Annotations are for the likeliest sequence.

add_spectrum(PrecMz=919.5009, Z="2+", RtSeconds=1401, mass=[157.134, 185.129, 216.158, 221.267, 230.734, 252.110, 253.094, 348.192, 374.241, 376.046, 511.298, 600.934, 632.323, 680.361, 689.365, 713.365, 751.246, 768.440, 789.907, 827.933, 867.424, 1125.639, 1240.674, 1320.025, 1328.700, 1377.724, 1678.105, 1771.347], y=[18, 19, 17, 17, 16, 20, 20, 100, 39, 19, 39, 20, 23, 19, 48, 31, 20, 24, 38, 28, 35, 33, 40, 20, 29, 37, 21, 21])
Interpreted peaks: 374.241 y3 +NLK, 511.298 y4 +H, 768.440 y7 +GTV, 1125.639 y10 +KQT, 1240.674 y11 +D, 1377.724 y12 +H, 689.365 y12^2+, 185.129 b2 +AI, 348.192 b3 +Y, 713.365 b6 +LHD, 789.907 b14^2+, 680.361 y12-18^2+, 157.134 a2, 252.110 int. HN, 253.094 int. HD
Suggested sequence: AIYLHDKQTGTVHNLK
Reliability: 0.99
Alternative assignments: -
Mods: none | Calculated monoisotopic mass: 1836.9846 Da | Matched intensity: 65% | Cleavages seen: 9 of 15 | Source protein: T9SS type A sorting domain-containing protein (Fjoh_3108, A5FF99) | Taxon: Flavobacterium johnsoniae | Order taken from the database: A1-I2, K7-T9, G10-V12, L15-K16

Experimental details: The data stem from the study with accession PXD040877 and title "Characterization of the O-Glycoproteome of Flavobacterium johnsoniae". Organism(s): Flavobacterium johnsoniae UW101. Recorded for this sample: strain: UW101; extract: SDS-PAGE gel bands, trypsin digest. Enzyme used for proteolysis: trypsin. Run on Orbitrap Fusion Lumos.